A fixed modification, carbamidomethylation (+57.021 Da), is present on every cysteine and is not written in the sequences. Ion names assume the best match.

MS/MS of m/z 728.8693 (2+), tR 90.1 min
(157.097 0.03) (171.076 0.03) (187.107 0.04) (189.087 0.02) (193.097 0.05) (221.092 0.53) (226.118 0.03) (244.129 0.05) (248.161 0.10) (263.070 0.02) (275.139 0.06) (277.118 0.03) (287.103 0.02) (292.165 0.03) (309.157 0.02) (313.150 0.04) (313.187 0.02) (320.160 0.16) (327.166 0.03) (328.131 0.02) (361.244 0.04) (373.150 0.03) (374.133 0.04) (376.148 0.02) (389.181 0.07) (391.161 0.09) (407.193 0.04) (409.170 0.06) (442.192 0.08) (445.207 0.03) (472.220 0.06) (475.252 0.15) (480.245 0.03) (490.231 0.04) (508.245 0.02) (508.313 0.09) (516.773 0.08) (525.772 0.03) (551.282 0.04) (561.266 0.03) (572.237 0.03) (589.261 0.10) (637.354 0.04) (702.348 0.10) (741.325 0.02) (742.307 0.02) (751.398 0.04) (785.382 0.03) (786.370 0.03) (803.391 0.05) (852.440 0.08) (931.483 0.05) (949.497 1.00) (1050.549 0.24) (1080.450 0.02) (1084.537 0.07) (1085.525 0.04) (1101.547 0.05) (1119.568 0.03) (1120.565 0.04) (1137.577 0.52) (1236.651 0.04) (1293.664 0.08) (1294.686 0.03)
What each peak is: 248.161: y2 +TK | 361.244: y3 +I | 508.313: y4 +F | 637.354: y5 +E | 751.398: y6 +N | 852.440: y7 +T | 949.497: y8 +P | 475.252: y8++ | 1050.549: y9 +T | 525.772: y9++ | 1137.577: y10 +S | 1236.651: y11 +V | 1293.664: y12 +G | 221.092: b2 +YG | 320.160: b3 +V | 407.193: b4 +S | 508.245: b5 +T | 931.483: y8-H2O | 516.773: y9-H2O++ | 1119.568: y10-H2O | 389.181: b4-H2O | 490.231: b5-H2O | 193.097: a2 | 292.165: a3 | 480.245: a5 | 157.097: int GV | 171.076: int ST-H2O | 187.107: int VS | 189.087: int ST | 226.118: int GVS-H2O | 244.129: int GVS | 277.118: int EF | 313.150: int PTN | 373.150: int NEF-H2O | 391.161: int NEF | 442.192: int PTNE | 589.261: int PTNEF | 702.348: int PTNEFI | 1120.565: y10-H2O isotope
Interpretation: YGVSTPTNEFITK
Est. probability: 99%
Close rivals: none found
Elemental formula: C66H101N15O22 | Theoretical neutral mass: 1455.7246 Da | Precursor error: -0.4 ppm | Cleavages seen: 11 of 12 | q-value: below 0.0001 | Protein: 2-dehydropantoate 2-reductase (aq_1727, O67619) | Protein positions: 285-297 | Organism: Aquifex aeolicus | Measured neutral mass: 1455.724 Da | Order not shown by the fragments: T12-K13

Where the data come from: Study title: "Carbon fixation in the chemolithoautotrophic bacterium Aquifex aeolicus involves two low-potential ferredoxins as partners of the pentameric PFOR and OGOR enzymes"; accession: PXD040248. Taxon: Aquifex aeolicus. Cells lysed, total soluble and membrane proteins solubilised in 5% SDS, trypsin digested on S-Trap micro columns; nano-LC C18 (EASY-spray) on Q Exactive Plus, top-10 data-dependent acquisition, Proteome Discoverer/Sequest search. Sample details: strain: VF5; material: cells; medium: SME mineral medium with thiosulfate under H2/CO2; time: late exponential phase; extract: total protein extract (5% SDS), S-Trap digestion. Protease: trypsin. Fragmentation used: HCD.